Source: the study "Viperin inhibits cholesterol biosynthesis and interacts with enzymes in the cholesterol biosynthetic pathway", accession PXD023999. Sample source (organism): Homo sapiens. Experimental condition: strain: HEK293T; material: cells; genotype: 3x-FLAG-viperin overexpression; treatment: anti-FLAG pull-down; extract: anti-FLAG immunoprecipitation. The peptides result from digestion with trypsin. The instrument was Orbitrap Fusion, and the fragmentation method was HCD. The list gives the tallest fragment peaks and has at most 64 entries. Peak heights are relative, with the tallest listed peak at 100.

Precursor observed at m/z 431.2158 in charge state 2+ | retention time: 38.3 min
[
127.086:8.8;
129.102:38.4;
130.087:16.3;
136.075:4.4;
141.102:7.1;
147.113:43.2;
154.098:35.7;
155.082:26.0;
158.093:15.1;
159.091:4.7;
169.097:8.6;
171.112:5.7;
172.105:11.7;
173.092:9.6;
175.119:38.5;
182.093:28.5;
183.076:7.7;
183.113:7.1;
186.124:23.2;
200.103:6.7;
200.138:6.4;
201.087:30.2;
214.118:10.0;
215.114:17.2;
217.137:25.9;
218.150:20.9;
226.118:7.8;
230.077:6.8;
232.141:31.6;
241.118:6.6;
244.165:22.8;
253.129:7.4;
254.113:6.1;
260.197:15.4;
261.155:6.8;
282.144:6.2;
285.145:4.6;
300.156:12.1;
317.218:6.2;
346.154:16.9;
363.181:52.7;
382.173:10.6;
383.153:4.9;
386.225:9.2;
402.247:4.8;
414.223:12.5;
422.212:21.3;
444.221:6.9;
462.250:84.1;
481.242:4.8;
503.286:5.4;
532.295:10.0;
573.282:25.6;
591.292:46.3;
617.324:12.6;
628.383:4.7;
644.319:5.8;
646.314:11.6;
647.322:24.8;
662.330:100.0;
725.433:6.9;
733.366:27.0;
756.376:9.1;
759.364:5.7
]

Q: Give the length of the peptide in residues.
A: Length: 8 residues.

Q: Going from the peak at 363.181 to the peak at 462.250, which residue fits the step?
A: Difference 99.069, in line with valine (V) (residue mass 99.068).

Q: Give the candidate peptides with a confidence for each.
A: QAAEVMGR [almost certain]

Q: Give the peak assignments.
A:
  158.093 y1-NH3
  173.092 int(AE-CO)
  175.119 y1
  182.093 b2-H2O
  183.076 b2-NH3
  200.103 b2
  201.087 int(AE)
  215.114 y2-NH3
  232.141 y2
  253.129 b3-H2O
  254.113 b3-NH3
  282.144 int(AEV-H2O)
  300.156 int(AEV)
  346.154 y3-NH3
  363.181 y3
  382.173 b4-H2O
  383.153 b4-NH3
  422.212 prec-H2O^2+
  462.250 y4
  481.242 b5-H2O
  573.282 y5-H2O
  591.292 y5
  644.319 y6-H2O
  662.330 y6
  733.366 y7

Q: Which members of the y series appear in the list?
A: y1, y2, y3, y4, y5, y6 and y7.

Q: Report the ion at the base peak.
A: The peak at m/z 662.330 comes from y6, that is, the last 6 residues (AEVMGR), charge 1+.

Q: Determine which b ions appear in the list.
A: b2.